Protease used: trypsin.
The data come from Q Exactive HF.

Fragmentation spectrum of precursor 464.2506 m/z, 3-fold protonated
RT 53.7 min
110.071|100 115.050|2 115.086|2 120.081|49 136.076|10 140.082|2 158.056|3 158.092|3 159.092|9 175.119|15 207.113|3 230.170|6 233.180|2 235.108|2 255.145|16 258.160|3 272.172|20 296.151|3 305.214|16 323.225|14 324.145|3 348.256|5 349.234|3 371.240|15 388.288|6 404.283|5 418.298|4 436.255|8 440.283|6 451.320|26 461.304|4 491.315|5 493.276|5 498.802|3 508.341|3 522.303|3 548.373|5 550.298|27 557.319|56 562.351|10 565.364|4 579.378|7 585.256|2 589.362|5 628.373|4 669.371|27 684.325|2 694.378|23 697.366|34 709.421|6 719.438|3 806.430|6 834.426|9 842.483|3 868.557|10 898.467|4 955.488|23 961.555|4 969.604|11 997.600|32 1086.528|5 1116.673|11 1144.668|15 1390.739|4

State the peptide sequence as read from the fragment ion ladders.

Precursor: m/z 464.2506; charge: 3+; neutral mass: 1389.730 Da.

The y ions, taken from the C-terminus, build up from water plus a proton (19.018):
y1 175.119: +156.101 = R
y2 272.172: +97.053 = P
y3 371.240: +99.068 = V
y4 557.319: +186.079 = W
y5 694.378: +137.059 = H
y7 898.467: +204.089 = maybe F + G; order not shown
y8 955.488: +57.021 = G
What is left from the last y ion to MH+: 435.25 = M with the terminal +304.21

b ladder (N-terminus first), start = proton (1.007):
b1 436.255: +435.248 = M with the terminal +304.21
b2 493.276: +57.021 = G
b3 550.298: +57.022 = G
b4 697.366: +147.068 = F
b5 834.426: +137.060 = H

Peptide matched to the spectrum: [TMTpro]-MGGFHWVPR, computed mass 1389.730 Da.

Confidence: 0.99
Ion assignments:
  175.119 y1
  272.172 y2
  371.240 y3
  557.319 y4
  694.378 y5
  898.467 y7
  955.488 y8
  436.255 b1
  493.276 b2
  550.298 b3
  697.366 b4
  834.426 b5
  158.092 y1-NH3
  255.145 y2-NH3
  522.303 a3
  669.371 a4
  806.430 a5
  1390.739 parent
  115.050 internal GG
  296.151 internal HW-CO
  324.145 internal HW
  110.071 H immonium
  120.081 F immonium
  159.092 W immonium
  305.214 tag ion